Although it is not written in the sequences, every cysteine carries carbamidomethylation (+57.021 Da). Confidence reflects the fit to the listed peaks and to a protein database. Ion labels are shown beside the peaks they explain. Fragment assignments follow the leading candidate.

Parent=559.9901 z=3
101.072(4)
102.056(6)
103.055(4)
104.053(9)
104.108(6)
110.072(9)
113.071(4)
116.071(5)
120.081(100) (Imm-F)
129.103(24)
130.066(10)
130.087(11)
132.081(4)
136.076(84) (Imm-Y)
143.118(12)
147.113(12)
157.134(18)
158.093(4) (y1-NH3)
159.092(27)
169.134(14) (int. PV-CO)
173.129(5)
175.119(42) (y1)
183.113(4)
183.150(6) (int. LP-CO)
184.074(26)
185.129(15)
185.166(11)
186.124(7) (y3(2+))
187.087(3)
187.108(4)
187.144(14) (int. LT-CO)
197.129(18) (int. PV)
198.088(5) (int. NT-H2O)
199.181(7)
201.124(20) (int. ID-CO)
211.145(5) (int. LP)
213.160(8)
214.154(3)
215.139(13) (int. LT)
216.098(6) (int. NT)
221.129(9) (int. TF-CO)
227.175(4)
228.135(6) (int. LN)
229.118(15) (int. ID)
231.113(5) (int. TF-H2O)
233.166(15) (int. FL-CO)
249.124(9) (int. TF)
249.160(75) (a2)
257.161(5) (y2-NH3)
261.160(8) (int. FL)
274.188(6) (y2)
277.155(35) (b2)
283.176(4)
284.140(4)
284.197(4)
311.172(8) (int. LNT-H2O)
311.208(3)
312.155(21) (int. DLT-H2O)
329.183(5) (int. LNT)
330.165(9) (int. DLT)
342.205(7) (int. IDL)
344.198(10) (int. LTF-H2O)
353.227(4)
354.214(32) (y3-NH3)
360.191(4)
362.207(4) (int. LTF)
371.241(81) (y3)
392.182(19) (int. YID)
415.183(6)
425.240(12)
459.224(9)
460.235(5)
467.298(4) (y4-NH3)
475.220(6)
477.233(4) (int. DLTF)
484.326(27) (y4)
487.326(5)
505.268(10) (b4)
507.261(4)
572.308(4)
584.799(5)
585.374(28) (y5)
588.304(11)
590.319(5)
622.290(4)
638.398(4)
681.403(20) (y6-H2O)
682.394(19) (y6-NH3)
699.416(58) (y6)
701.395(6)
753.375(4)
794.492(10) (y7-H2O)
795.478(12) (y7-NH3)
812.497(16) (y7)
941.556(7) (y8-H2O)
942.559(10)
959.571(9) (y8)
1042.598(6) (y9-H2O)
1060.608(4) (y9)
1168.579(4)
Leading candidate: IYIDLTFLNTLPVR
Chance of being right: 99%
Competing matches: nothing close
Mods: none; Calculated mass: 1676.9501 Da; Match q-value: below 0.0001; From protein: Pentafunctional AROM polypeptide (aro-1, Q8X071); Position in protein: 172-185; Taxon: Neurospora crassa; Stretches of unproven order: I1-Y2, I3-D4

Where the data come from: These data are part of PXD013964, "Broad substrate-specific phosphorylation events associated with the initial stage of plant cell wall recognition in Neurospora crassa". Taxon: Neurospora crassa. Sample details: strain: FGSC 2489; genotype: wild type; medium: Vogel's salts, pre-grown on 2% sucrose; treatment: D-galacturonic acid + L-rhamnose; dose: 1 mM each; time: 2 minute. Digestion: trypsin. The spectra were recorded on Q Exactive.